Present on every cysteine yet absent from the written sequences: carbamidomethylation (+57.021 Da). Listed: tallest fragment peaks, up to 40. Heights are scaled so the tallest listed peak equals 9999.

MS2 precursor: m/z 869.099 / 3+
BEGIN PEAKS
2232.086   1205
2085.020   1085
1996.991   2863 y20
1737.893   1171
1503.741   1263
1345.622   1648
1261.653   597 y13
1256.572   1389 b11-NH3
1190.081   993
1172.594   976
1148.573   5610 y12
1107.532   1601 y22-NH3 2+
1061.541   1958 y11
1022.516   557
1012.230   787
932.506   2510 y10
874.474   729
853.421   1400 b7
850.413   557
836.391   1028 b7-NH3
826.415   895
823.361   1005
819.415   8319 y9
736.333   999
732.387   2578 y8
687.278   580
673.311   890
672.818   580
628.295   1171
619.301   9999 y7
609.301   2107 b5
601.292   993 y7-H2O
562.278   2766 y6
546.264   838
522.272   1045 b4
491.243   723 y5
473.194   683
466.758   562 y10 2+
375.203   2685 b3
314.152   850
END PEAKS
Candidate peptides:
#1 NIFFSPFSVSM[+15.9949]ALSELSLGAGGETK [99%]
Modifications: oxidation on M11
Molecular formula: C117H181N27O38S
Theoretical neutral mass: 2604.2782 Da
Share of listed intensity explained: 72%
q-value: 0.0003
Stretches of unproven order: N1-F3, P6-F7, S8-A12, G21-K25

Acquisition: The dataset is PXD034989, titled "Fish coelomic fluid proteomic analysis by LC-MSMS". The protease here was trypsin. Analysis was carried out on timsTOF Pro.